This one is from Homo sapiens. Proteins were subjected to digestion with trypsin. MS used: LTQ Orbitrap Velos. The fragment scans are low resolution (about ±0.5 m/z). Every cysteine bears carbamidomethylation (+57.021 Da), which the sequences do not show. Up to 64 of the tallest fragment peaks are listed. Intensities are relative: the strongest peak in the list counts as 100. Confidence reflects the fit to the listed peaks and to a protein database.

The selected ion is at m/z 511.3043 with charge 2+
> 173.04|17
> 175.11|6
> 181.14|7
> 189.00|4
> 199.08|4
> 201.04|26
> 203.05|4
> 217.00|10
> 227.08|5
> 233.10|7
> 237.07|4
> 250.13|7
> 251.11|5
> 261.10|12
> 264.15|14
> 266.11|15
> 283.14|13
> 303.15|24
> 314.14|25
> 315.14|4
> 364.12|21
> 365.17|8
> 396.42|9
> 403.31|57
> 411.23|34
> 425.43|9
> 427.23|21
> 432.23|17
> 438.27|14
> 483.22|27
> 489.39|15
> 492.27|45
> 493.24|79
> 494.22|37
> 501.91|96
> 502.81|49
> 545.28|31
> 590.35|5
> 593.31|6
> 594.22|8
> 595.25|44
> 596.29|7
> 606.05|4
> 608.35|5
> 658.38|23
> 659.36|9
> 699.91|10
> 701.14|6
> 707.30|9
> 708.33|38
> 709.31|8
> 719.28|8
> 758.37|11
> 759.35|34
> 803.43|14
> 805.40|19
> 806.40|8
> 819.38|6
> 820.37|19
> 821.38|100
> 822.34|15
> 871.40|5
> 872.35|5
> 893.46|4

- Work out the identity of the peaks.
  173.04 is a2; 201.04 is b2; 233.10 is y2-NH3; 250.13 is y2; 314.14 is b3; 364.12 is y3; 411.23 is y7^2; 427.23 is b4; 501.91 is precursor-H2O^2; 595.25 is y5; 596.29 is y5+i; 658.38 is b6; 659.36 is b6+i; 708.33 is y6; 709.31 is y6+i; 803.43 is y7-H2O; 821.38 is y7; 822.34 is y7+i; 871.40 is b8

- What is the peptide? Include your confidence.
  TVLIACNVK(+4) (0.99)

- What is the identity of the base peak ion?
  m/z 821.38 represents y7, namely the last 7 residues (LIACNVK), charge 1+.

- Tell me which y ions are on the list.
  y2, y3, y5, y6 and y7.